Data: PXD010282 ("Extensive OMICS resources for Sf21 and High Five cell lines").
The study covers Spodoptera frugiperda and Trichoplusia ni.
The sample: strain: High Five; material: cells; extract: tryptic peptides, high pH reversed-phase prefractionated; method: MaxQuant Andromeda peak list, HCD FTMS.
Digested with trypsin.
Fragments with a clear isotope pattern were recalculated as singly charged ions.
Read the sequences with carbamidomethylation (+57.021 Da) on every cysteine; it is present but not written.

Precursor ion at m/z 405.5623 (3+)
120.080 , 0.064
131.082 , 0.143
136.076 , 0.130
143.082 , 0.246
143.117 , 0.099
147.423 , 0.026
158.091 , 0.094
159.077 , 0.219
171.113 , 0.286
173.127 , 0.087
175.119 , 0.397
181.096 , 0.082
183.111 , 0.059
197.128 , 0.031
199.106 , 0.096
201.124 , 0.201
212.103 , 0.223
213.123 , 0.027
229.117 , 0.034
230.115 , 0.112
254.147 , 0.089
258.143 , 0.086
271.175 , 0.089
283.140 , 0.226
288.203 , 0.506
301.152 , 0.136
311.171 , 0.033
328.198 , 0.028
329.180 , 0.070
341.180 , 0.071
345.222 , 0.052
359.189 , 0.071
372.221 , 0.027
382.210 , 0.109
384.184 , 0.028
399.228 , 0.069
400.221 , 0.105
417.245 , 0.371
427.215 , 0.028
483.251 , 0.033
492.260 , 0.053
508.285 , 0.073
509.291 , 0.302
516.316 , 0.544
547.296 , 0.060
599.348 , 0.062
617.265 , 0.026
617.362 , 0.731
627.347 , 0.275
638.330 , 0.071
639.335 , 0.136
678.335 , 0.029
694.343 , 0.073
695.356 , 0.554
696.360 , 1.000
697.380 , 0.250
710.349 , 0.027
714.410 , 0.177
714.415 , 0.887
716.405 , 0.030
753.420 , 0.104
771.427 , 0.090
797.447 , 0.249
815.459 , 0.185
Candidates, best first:
1. AASAVTPTVELR (confidence 99%)
Calculated mass: 1213.6667 Da
Precursor error: -1.3 ppm
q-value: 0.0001
Protein match: Fatty acid-binding protein, muscle (LOC113493519, A0A7E5VGA5)
Organism: Trichoplusia ni
Precursor neutral mass: 1213.665 Da
Matched peaks: 131.082 (internal-AS-CO); 143.082 (b2+); 143.117 (internal-AV-CO); 158.091 (y1-NH3+); 159.077 (internal-AS); 171.113 (internal-AV); 173.127 (internal-VT-CO); 175.119 (y1+); 181.096 (internal-TP-H2O); 183.111 (internal-VT-H2O); 199.106 (internal-TP); 201.124 (internal-VT); 212.103 (b3-H2O+); 229.117 (internal-VE); 230.115 (b3+); 271.175 (y2-NH3+); 283.140 (b4-H2O+); 288.203 (y2+); 301.152 (b4+); 329.180 (internal-ASAV); 382.210 (b5-H2O+); 400.221 (b5+); 417.245 (y3+); 483.251 (b6-H2O+); 516.316 (y4+); 599.348 (y5-H2O+); 617.362 (y5+); 697.380 (y6-NH3+); 714.415 (y6+); 797.447 (y7-H2O+); 815.459 (y7+)